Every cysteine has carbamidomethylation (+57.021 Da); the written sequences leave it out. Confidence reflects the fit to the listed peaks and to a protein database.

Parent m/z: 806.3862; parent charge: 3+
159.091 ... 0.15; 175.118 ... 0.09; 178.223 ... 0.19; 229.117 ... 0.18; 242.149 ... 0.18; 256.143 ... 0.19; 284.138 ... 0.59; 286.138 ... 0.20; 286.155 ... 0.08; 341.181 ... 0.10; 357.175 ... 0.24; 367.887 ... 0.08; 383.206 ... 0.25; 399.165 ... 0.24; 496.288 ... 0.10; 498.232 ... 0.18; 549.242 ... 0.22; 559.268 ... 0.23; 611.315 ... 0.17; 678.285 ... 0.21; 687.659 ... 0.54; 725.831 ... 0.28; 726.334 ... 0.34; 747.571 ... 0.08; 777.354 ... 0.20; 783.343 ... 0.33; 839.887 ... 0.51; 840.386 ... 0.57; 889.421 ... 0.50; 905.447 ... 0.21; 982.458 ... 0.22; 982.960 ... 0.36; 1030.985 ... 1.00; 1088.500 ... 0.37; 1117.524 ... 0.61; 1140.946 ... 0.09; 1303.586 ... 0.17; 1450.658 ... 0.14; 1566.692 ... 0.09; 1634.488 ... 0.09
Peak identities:
159.09 → imm W
175.12 → y1
229.12 → int. ID
242.15 → b3
256.14 → int. PW-CO
284.14 → int. PW
286.14 → int. GID
286.16 → int. WV
341.18 → int. PDK
357.18 → b4
383.21 → int. PWV
399.17 → int. DPW
496.29 → int. PWVI
498.23 → int. DPWV
549.24 → y5
559.27 → y10 2+
611.32 → int. PWVID
678.29 → y6
725.83 → y13 2+
726.33 → y13 2+ M+1
777.35 → y7
783.34 → y14 2+
839.89 → y15 2+
840.39 → y15 2+ M+1
889.42 → y16 2+
905.45 → y8
982.46 → y17 2+
982.96 → b19-H2O 2+
1030.99 → y18 2+
1088.50 → y19 2+
1117.52 → y10
1303.59 → y12
1450.66 → y13
Best hit: AGIDPWVIDFGEPDKVEGGMER, near certain, 99%
Mods: none
Molecular formula: C107H161N27O35S
Calculated mass: 2416.1369 Da
Mass error: -0.1 ppm
Backbone bonds with an ion: 14 of 21
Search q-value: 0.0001
Neutral mass: 2416.137 Da
Stretches of unproven order: A1-I3, G11-E12, P13-D14, G18-E21

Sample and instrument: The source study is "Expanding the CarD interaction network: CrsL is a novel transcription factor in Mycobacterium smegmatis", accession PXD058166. This one is from Mycolicibacterium smegmatis. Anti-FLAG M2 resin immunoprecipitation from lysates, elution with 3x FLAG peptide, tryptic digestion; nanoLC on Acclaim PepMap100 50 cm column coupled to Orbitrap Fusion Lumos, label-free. Experimental condition: material: cells; genotype: ApeB-FLAG; treatment: anhydrotetracycline induction; dose: 10 ng/mL anhydrotetracycline; time: stationary phase (24 h); medium: Middlebrook 7H9 with 0.2% glycerol and 0.05% Tween 80; extract: anti-FLAG immunoprecipitation eluate. Digestion protease: trypsin. Instrument = Orbitrap Fusion Lumos; fragmentation = HCD.